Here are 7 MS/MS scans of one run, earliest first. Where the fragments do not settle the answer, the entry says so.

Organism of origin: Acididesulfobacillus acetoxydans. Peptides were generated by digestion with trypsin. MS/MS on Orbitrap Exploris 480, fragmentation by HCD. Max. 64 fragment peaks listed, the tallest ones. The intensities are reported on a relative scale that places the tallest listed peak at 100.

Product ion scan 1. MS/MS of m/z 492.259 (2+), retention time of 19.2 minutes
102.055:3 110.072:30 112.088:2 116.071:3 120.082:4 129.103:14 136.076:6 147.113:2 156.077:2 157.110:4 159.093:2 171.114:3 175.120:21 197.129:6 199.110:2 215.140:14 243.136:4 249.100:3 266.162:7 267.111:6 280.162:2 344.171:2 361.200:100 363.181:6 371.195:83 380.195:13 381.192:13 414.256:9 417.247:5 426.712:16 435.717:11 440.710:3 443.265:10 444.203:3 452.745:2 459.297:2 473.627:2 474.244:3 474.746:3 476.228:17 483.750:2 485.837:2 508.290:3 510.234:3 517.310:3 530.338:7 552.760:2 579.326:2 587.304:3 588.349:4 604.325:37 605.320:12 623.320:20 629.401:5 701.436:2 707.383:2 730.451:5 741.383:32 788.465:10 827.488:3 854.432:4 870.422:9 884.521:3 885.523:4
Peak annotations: 361.200 (y2) | 371.195 (y5++) | 604.325 (y4) | 741.383 (y5) | 110.072 (H immonium) | 175.120 (y1) | 623.320 (b5) | 476.228 (y3) | 426.712 (y6-H2O++) | 215.140 (a2) | 381.192 (HKD internal) | 380.195 (b3) | 435.717 (y6++) | 870.422 (y6) | 266.162 (HK internal) | 267.111 (EH internal) | 157.110 (y1-H2O) | 243.136 (b2) | 510.234 (EHKD internal) | 102.055 (E immonium) | 249.100 (EH-H2O internal) | 508.290 (b4) | 344.171 (y2-NH3) | 483.750 (parent-NH3++) | 112.088 (R-NH3 immonium) | 159.093 (W immonium)
Putative IDs:
* LEHKDWR	99%
Molecular formula: C44H66N14O12 | Cleavages seen: 6 of 6

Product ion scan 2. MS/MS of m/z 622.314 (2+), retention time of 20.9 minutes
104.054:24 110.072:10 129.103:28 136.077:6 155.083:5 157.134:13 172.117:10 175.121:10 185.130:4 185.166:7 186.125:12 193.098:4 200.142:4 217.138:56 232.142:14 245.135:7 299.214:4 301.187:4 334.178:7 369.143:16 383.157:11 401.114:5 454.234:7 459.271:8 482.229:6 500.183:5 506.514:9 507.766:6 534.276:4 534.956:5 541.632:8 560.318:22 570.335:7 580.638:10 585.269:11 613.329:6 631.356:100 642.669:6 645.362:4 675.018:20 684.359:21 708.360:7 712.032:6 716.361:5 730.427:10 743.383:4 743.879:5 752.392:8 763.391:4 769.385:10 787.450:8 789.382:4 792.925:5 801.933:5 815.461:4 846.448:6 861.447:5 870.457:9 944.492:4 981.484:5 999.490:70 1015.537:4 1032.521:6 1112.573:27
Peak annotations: 631.356 (y6) | 999.490 (y10) | 217.138 (a2) | 1112.573 (y11) | 104.054 (M immonium) | 560.318 (y5) | 369.143 (D(-18.01)DGV internal) | 232.142 (y2) | 383.157 (ID(-18.01)DG internal) | 730.427 (y7) | 175.121 (y1) | 459.271 (y4) | 787.450 (y8) | 245.135 (b2) | 981.484 (y10-H2O)
Putative IDs:
* MID(-18.01)DGVATNLGR	45%
* MIDD(-18.01)GVATNLGR	45%

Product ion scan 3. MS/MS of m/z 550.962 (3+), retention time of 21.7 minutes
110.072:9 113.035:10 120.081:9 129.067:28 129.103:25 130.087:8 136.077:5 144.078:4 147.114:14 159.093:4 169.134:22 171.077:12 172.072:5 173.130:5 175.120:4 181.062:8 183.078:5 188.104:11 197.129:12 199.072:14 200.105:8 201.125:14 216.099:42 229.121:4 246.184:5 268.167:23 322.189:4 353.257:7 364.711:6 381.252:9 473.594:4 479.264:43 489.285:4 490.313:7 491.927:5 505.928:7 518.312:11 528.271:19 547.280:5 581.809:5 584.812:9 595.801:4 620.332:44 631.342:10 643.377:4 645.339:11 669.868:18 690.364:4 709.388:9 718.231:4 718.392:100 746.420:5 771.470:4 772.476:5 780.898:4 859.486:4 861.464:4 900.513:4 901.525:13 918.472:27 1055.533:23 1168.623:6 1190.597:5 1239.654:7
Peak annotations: 718.392 (y13++) | 620.332 (y11++) | 479.264 (y13+++) | 216.099 (b2) | 918.472 (y8) | 129.103 (y1-H2O) | 268.167 (PVA internal) | 1055.533 (y9) | 169.134 (PV-CO internal) | 528.271 (y9++) | 669.868 (y12++) | 147.114 (y1) | 199.072 (b2-NH3) | 197.129 (PV internal) | 518.312 (PVALH internal) | 188.104 (a2) | 584.812 (y10++) | 110.072 (H immonium) | 709.388 (y13-H2O++) | 381.252 (PVAL internal) | 130.087 (y1-NH3) | 1239.654 (y11) | 1168.623 (y10) | 364.711 (y6-H2O++) | 246.184 (y2) | 746.420 (y6) | 489.285 (y4) | 322.189 (ALH internal) | 159.093 (W immonium)
Putative IDs:
* TNPVALHGDEKGWVK	99%
Molecular formula: C74H115N21O22 | Cleavages seen: 10 of 14

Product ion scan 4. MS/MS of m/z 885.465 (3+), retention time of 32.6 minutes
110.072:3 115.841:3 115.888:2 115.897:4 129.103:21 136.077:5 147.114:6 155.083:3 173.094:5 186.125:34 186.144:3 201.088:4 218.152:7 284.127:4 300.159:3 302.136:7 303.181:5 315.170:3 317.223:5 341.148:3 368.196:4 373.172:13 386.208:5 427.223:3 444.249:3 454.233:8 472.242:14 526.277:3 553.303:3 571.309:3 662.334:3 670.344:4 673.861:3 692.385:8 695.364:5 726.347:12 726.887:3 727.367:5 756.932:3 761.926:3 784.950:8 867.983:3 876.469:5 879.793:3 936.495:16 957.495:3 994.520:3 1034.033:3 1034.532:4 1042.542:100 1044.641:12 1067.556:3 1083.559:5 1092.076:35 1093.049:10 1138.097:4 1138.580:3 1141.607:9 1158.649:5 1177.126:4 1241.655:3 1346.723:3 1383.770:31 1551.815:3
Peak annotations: 1042.542 (y17++) | 1092.076 (y18++) | 936.495 (y15++) | 472.242 (b5) | 373.172 (b4) | 1141.607 (y19++) | 454.233 (b5-H2O) | 302.136 (b3) | 1083.559 (y18-NH3++) | 303.181 (y2) | 173.094 (b2) | 1034.532 (y17-NH3++ M+1) | 1177.126 (y20++) | 284.127 (b3-H2O) | 201.088 (EA internal) | 444.249 (a5) | 553.303 (b6-H2O) | 300.159 (EAV internal) | 1241.655 (y21++) | 571.309 (b6) | 155.083 (b2-H2O) | 761.926 (y13++) | 879.793 (parent-NH3+++) | 957.495 (b17++) | 1034.033 (y17-NH3++)
Putative IDs:
* ATEAVVPDFW(+15.99)QSAPLERPVIEQR	40%

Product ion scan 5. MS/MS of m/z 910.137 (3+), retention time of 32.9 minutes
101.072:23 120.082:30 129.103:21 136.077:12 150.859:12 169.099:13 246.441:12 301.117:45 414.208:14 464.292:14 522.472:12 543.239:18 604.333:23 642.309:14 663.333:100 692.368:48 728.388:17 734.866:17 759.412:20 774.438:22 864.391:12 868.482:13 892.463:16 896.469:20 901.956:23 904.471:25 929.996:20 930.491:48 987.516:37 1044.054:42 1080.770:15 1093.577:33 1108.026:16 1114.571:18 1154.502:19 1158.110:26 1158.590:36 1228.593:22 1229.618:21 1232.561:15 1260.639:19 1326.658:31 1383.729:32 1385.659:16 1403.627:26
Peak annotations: 692.368 (y14++) | 301.117 (b3) | 1044.054 (y21++) | 987.516 (y20++) | 1093.577 (y22++) | 1383.729 (y14) | 120.082 (F immonium) | 1158.110 (y23++) | 904.471 (parent-NH3+++) | 101.072 (Q immonium) | 774.438 (y8) | 129.103 (y1-H2O) | 929.996 (y19++) | 543.239 (b5) | 892.463 (y18-H2O++) | 642.309 (b6)
Putative IDs:
* GDQIEVLDGSFLAPGSRPN(+0.98)GEVTALGK	85%
Molecular formula: C118H190N32O42 | Cleavages seen: 8 of 26

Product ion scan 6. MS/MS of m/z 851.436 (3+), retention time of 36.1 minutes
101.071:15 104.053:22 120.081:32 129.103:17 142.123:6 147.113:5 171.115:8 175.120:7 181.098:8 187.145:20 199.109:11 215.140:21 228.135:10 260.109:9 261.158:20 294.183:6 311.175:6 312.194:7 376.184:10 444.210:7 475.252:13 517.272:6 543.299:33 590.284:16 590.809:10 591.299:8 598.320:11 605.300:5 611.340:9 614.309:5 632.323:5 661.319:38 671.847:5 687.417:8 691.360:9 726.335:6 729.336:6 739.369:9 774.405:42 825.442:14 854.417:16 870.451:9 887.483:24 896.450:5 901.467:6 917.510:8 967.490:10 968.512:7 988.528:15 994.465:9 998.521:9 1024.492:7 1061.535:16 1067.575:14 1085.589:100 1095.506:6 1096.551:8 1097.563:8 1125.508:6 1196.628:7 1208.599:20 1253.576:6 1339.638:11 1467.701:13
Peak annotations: 1085.589 (y10) | 774.405 (y7) | 661.319 (y6) | 543.299 (y10++) | 120.081 (F immonium) | 887.483 (y8) | 104.053 (M immonium) | 215.140 (b2) | 1208.599 (b11) | 187.145 (a2) | 261.158 (y2) | 129.103 (y1-H2O) | 1061.535 (b10) | 590.284 (y5) | 988.528 (y9) | 101.071 (Q immonium) | 1067.575 (y10-H2O) | 475.252 (y4) | 1467.701 (b13) | 199.109 (PT internal) | 598.320 (y11-H2O++) | 1339.638 (b12) | 376.184 (y3) | 260.109 (MQ internal) | 611.340 (PTILAD internal) | 870.451 (y8-NH3) | 171.115 (GL internal) | 181.098 (PT-H2O internal) | 1196.628 (y11-NH3) | 312.194 (PTI internal) | 444.210 (b4) | 311.175 (b3-H2O) | 729.336 (b7) | 294.183 (PTI-H2O internal) | 147.113 (y1) | 614.309 (b6) | 896.450 (b9-H2O)
Putative IDs:
* LTNN(+0.98)GLDKGFFMQPTILADVDNK	95%
Molecular formula: C113H178N28O37S | Cleavages seen: 17 of 22

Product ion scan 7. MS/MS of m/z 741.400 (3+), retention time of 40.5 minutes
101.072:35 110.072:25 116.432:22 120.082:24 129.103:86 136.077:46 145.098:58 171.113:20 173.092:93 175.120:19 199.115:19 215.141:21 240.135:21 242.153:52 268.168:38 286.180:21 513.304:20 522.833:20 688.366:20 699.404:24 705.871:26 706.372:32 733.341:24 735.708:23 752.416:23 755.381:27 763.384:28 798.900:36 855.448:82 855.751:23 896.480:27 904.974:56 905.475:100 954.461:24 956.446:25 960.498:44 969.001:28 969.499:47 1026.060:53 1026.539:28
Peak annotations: 905.475 (y16++ M+1) | 173.092 (b2) | 129.103 (y1-H2O) | 855.448 (y15++) | 145.098 (a2) | 904.974 (y16++) | 242.153 (LQ internal) | 969.499 (y17++ M+1) | 136.077 (Y immonium) | 960.498 (y17-NH3++) | 268.168 (b3-H2O) | 798.900 (y14++) | 101.072 (Q immonium) | 706.372 (y12++ M+1) | 763.384 (y13++) | 969.001 (y17++) | 896.480 (b9-NH3) | 705.871 (y12++) | 954.461 (y8) | 215.141 (TL internal) | 286.180 (b3) | 513.304 (b5)
Putative IDs:
* TALQVLADTLNKYTPEYT(-18.01)AK	15%
* TALQVLADTLNKYT(-18.01)PEYTAK	15%
* TALQVLADTLNKYTPE(-18.01)YTAK	5%